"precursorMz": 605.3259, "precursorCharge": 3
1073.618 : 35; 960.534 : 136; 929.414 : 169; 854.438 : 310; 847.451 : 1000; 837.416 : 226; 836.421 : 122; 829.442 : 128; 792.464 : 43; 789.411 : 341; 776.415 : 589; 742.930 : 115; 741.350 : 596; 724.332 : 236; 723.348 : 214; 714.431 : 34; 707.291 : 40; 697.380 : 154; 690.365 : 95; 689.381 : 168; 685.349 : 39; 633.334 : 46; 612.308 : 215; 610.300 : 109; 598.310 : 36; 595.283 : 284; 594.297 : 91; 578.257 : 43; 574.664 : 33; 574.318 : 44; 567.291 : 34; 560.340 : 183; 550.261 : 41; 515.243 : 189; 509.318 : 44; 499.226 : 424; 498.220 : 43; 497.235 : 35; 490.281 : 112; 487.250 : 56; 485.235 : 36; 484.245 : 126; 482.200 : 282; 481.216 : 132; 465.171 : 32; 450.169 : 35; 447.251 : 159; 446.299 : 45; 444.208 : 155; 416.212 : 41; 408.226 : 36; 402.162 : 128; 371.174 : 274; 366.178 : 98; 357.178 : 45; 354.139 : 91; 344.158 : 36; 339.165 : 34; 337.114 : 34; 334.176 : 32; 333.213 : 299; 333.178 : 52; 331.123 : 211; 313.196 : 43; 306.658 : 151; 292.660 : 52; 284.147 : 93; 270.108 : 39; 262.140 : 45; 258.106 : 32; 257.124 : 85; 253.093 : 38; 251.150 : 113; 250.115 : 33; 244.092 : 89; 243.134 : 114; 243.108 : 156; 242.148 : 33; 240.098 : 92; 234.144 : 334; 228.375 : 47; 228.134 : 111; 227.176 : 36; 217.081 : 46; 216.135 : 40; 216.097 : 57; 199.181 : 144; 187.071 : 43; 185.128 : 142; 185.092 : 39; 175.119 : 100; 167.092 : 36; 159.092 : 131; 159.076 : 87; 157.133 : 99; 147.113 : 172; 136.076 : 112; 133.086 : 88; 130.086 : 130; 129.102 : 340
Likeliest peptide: QQNQIELIASENIVSK
Match probability: 99%
Modified residues: none
Elemental formula: C77H132N22O28
Error: -1.3 ppm
Matched intensity: 68%
Source protein: Serine hydroxymethyltransferase (glyA, Q9A8J6)
Location: 33-48
Protein's organism: Caulobacter vibrioides
Precursor neutral mass: 1812.956 Da
Order not fixed by the main ion series: N3-Q4
Assignments:
147.113: y(1)
234.144: y(2)
333.213: y(3)
446.299: y(4)
560.340: y(5)
689.381: y(6)
776.415: y(7)
847.451: y(8)
960.534: y(9)
1073.618: y(10)
257.124: b(2)
499.226: b(4)
612.308: b(5)
741.350: b(6)
854.438: b(7)
129.102: y(1)-H2O
130.086: y(1)-NH3
216.135: y(2)-H2O
829.442: y(8)-H2O
240.098: b(2)-NH3
354.139: b(3)-NH3
481.216: b(4)-H2O
482.200: b(4)-NH3
594.297: b(5)-H2O
595.283: b(5)-NH3
723.348: b(6)-H2O
724.332: b(6)-NH3
836.421: b(7)-H2O
837.416: b(7)-NH3
157.133: int(IA-CO)
159.076: int(AS)
185.128: int(IA)
199.181: int(LI-CO)
216.097: int(EN-CO)
217.081: int(SE)
227.176: int(LI)
228.134: int(NI)
242.148: int(QI)
243.108: int(QN)
243.134: int(IE)
244.092: int(EN)
331.123: int(SEN)
339.165: int(ENI-H2O)
357.178: int(ENI)
402.162: int(ASEN)
444.208: int(SENI)
485.235: int(NQIE)

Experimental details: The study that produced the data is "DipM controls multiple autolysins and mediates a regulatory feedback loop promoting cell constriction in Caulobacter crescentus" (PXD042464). The sample is from Caulobacter vibrioides. The protease used was trypsin. Spectra were recorded on Q Exactive Plus using HCD fragmentation.